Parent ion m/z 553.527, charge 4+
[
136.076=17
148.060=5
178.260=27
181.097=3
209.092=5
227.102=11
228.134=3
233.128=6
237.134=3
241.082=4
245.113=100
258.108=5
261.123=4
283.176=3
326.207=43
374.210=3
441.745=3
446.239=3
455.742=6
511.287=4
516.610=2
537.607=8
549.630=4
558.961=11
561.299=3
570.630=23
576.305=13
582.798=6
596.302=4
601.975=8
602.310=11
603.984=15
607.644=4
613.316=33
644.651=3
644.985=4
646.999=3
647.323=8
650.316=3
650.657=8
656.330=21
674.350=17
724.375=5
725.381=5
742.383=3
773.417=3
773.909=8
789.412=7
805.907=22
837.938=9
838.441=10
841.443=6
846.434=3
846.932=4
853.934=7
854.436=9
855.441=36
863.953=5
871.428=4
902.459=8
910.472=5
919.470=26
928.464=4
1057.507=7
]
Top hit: YPGKIDVHWTRAGEVQEPE, probability 99%
Modifications: none
Calculated monoisotopic mass: 2210.0756 Da
Matched intensity: 56%
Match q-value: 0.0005
Neutral mass: 2210.079 Da
Fragment matches: imm. Y (136.076) | y1 (148.060) | y2-H2O (227.102) | internal-VQ (228.134) | a2 (233.128) | internal-VH (237.134) | y2 (245.113) | internal-QE (258.108) | b2 (261.123) | internal-PGK (283.176) | b4 (446.239) | b8^2 (455.742) | internal-PGKID (511.287) | b14^3 (537.607) | b15^3 (570.630) | b16^3 (613.316) | b17^3 (656.330) | b6 (674.350) | b7 (773.417) | b14^2 (805.907) | b15-H2O^2 (846.434) | b15-NH3^2 (846.932) | b15^2 (855.441) | b8 (910.472) | b16^2 (919.470)

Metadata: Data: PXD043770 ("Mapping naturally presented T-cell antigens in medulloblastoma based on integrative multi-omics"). The sample was taken from Homo sapiens. Sample details: material: brain tumor tissue; clinical group: medulloblastoma; extract: HLA class II immunoprecipitation (Tü39 and L243). Enzyme field: none; sample not digested. Spectra were recorded on Orbitrap Fusion Lumos using HCD fragmentation.